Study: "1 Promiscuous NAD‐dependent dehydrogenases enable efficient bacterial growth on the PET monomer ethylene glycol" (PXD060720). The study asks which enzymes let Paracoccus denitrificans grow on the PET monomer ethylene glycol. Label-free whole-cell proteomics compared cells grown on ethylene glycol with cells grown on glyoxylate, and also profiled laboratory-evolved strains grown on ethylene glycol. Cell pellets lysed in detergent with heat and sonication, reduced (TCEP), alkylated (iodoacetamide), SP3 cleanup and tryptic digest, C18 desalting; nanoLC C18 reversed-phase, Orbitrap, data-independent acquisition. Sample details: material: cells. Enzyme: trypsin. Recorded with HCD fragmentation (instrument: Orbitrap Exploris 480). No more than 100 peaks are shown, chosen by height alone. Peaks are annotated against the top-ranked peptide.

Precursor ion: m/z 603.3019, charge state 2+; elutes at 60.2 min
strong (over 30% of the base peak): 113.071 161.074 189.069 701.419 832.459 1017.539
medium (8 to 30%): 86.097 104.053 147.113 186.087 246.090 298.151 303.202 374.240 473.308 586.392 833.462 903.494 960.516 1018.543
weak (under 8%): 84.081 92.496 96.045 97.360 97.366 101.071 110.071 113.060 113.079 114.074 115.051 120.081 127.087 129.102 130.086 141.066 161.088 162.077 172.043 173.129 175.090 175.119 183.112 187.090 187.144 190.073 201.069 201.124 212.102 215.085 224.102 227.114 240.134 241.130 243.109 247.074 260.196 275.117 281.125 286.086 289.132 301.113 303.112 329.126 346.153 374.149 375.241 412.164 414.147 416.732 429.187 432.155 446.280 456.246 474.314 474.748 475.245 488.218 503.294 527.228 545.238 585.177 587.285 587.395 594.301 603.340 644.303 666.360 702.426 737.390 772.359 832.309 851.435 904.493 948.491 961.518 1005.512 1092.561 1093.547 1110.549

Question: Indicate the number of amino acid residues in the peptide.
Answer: A total of 13 residues.

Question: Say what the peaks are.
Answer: y1+ at 147.113 | y3+ at 303.202 | y4+ at 374.240 | y5+ at 473.308 | y6+ at 586.392 | y7+ at 701.419 | y8+ at 832.459 | y8++ at 416.732 | y9+ at 903.494 | y10+ at 960.516 | y11+ at 1017.539 | b2+ at 189.069 | b3+ at 246.090 | b4+ at 303.112 | b5+ at 374.149 | y1-H2O+ at 129.102 | y1-NH3+ at 130.086 | a2+ at 161.074 | a4+ at 275.117 | a5+ at 346.153 | parent-H2O++ at 594.301 | int(GG) at 115.051 | int(GGA) at 186.087 | int(MD) at 247.074 | immonium K-NH3 at 84.081 | immonium L/I at 86.097 | immonium M at 104.053 | a2+ iso1 at 162.077 | int(GGA) iso1 at 187.090 | b2+ iso1 at 190.073 | y4+ iso1 at 375.241 | y5+ iso1 at 474.314 | y6+ iso1 at 587.395 | y7+ iso1 at 702.426 | y8+ iso1 at 833.462 | y9+ iso1 at 904.493 | y10+ iso1 at 961.518 | y11+ iso1 at 1018.543

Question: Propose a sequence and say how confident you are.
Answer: GMGGAMDLVAGVK (99%)
Likely interfering peptide: ISGPNAYGWLK, 2+, precursor 603.32. Ions: b2+ at 201.124 | y2+ at 260.196 | y4+ at 503.294 | y5+ at 666.360 | y7+ at 851.435 | y8+ at 948.491 | y9+ at 1005.512